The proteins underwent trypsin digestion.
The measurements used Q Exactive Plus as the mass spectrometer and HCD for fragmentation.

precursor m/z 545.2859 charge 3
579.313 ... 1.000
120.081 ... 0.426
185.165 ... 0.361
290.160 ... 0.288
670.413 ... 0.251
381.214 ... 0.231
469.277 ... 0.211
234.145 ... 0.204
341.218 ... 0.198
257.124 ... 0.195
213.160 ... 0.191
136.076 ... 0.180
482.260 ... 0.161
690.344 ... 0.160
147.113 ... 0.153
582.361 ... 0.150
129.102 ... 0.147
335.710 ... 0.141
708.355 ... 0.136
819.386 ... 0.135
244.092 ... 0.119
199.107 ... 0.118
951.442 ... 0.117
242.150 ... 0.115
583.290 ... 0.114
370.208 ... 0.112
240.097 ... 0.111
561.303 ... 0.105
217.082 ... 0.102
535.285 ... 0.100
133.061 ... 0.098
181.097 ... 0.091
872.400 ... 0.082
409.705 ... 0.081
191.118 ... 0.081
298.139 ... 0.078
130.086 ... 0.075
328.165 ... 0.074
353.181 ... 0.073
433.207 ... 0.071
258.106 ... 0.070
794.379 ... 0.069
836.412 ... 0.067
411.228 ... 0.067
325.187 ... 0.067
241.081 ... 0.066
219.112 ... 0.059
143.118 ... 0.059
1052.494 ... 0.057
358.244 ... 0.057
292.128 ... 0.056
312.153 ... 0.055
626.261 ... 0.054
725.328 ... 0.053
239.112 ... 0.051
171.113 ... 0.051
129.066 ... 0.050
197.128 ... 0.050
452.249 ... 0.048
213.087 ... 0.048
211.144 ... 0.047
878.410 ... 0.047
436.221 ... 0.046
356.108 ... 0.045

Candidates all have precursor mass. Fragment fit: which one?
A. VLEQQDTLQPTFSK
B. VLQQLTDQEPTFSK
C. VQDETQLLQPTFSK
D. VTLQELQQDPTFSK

Choice B (VLQQLTDQEPTFSK).

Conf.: 0.99
Identified fragments:
y1 147.113
y2 234.145
y3 381.214
y4 482.260
y5 579.313
y5^2 290.160
y6 708.355
y7 836.412
y8 951.442
y9 1052.494
y10^2 583.290
b2 213.160
b3 341.218
b4 469.277
b5 582.361
y1-H2O 129.102
y1-NH3 130.086
y5-H2O 561.303
y6-H2O 690.344
y7-NH3 819.386
y7-H2O^2 409.705
b4-NH3 452.249
a2 185.165
internal-PT-CO 171.113
internal-PT-H2O 181.097
internal-PT 199.107
internal-TD 217.082
internal-QE-H2O 240.097
internal-LQ 242.150
internal-DQ 244.092
internal-QQ 257.124
internal-QE 258.106
internal-LQQ 370.208
internal-PTFS 433.207
imm. F 120.081